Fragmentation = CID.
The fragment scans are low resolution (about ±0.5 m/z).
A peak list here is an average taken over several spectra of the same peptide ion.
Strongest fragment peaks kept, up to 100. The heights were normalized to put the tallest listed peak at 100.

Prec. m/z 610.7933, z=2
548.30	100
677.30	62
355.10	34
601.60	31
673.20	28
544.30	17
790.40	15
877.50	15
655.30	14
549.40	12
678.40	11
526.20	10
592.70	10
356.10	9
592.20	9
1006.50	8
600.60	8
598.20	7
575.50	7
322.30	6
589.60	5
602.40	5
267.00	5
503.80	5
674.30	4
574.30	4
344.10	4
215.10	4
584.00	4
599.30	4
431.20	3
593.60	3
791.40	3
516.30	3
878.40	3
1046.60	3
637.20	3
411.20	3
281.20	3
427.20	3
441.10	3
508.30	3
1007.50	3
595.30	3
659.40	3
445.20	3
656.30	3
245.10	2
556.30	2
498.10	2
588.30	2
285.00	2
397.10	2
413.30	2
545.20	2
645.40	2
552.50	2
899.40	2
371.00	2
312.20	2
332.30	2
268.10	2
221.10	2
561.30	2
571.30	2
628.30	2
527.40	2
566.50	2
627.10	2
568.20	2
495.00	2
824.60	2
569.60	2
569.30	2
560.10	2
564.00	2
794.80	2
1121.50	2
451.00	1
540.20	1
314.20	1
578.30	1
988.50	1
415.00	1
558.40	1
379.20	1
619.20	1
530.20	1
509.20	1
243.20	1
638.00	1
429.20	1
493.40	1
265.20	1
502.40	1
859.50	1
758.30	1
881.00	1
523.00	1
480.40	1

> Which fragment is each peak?
322.30 = y2 +FR, 548.30 = y4 +PE, 677.30 = y5 +E, 790.40 = y6 +L, 877.50 = y7 +S, 1006.50 = y8 +E, 503.80 = y8++, 215.10 = b2 +VD, 344.10 = b3 +E, 431.20 = b4 +S, 544.30 = b5 +L, 673.20 = b6 +E, 899.40 = b8 +PE, 1046.60 = b9 +F, 659.40 = y5-H2O, 413.30 = b4-H2O, 526.20 = b5-H2O, 655.30 = b6-H2O, 516.30 = a5, 601.60 = p-H2O++, 545.20 = b5 13C, 549.40 = y4 13C, 656.30 = b6-H2O 13C, 674.30 = b6 13C, 678.40 = y5 13C, 791.40 = y6 13C, 878.40 = y7 13C, 1007.50 = y8 13C

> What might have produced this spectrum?
VDESLEPEFR, 0.99

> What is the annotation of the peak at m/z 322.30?
The ion at m/z 322.30 is y2, corresponding to the last 2 residues (FR), charge 1+.

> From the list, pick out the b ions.
b2, b3, b4, b5, b6, b8 and b9.

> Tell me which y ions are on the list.
y2, y4, y5, y6, y7 and y8.